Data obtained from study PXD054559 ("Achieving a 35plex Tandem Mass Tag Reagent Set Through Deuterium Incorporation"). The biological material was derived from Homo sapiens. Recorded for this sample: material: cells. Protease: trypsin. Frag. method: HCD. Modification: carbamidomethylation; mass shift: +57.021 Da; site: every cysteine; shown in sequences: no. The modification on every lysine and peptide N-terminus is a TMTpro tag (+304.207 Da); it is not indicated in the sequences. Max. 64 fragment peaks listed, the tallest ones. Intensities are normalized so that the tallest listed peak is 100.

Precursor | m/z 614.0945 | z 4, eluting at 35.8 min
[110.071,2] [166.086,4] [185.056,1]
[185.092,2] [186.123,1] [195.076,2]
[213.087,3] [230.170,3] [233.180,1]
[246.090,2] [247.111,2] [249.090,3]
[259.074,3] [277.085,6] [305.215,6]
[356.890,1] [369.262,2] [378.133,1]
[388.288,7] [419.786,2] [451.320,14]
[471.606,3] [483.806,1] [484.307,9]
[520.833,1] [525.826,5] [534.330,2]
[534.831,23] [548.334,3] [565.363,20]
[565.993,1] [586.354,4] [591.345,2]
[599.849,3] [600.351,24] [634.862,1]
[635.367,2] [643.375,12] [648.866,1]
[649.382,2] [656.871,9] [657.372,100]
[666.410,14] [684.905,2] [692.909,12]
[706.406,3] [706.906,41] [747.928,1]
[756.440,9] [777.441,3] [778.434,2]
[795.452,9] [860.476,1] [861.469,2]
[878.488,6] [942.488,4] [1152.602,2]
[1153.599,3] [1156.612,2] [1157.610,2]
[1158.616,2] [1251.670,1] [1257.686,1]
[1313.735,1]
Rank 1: KTETMNVVM[Oxidation]ETNK
Assignment confidence: almost certain, 99%
Modifications: oxidation on M9; Mass error: +0.1 ppm; Matched intensity: 75%; Taxon: Homo sapiens
Fragment matches: 246.090: int MN, 247.111: int VM[Oxidation], 249.090: int M[Oxidation]E-CO, 259.074: int M[Oxidation]E-H2O, 277.085: int M[Oxidation]E, 305.215: whole tag, 369.262: b1 2+, 378.133: int M[Oxidation]ET, 419.786: b2 2+, 451.320: y1, 484.307: b3 2+, 525.826: b4-H2O 2+, 534.831: b4 2+, 548.334: y2-NH3, 565.363: y2, 591.345: b5-H2O 2+, 600.351: b5 2+, 649.382: y3-NH3, 657.372: b6 2+, 666.410: y3, 706.906: b7 2+, 747.928: b8-NH3 2+, 756.440: b8 2+, 777.441: y4-H2O, 795.452: y4, 878.488: y5-CH4SO, 942.488: y5, 1313.735: b6